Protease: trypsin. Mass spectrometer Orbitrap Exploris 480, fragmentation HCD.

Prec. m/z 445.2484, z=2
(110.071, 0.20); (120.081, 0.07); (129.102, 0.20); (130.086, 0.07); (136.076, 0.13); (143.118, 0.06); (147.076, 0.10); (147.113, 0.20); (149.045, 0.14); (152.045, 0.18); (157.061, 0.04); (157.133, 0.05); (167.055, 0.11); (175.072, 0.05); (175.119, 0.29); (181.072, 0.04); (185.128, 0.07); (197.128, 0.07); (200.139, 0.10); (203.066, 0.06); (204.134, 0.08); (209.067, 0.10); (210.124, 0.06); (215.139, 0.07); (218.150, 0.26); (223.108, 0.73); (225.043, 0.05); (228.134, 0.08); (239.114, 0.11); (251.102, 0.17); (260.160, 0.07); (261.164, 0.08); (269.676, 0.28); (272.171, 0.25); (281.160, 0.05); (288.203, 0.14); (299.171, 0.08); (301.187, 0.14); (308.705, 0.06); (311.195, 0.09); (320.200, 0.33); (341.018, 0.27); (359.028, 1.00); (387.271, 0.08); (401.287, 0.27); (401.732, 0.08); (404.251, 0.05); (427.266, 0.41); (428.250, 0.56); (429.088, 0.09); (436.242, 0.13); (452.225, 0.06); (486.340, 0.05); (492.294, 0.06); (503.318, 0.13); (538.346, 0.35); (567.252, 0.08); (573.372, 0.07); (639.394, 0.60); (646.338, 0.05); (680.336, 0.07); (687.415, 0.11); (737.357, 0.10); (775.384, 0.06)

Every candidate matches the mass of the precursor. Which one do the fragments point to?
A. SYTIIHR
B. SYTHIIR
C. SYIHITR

Candidate B, SYTHIIR. Matching b and y ions: 7 for A, 9 for B and 5 for C.

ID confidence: confident
Peaks accounted for: 110.071 (imm. H); 136.076 (imm. Y); 175.119 (y1); 223.108 (a2); 251.102 (b2); 261.164 (y4-NH3^2+); 269.676 (y4^2+); 288.203 (y2); 311.195 (y5-H2O^2+); 320.200 (y5^2+); 401.287 (y3); 401.732 (y6^2+); 436.242 (prec-H2O^2+); 538.346 (y4); 639.394 (y5)
Apparently also in the isolation window: SDNSVVLR (2+, m/z 445.24): 203.066 (b2); 387.271 (y3); 486.340 (y4); 573.372 (y5); 687.415 (y6)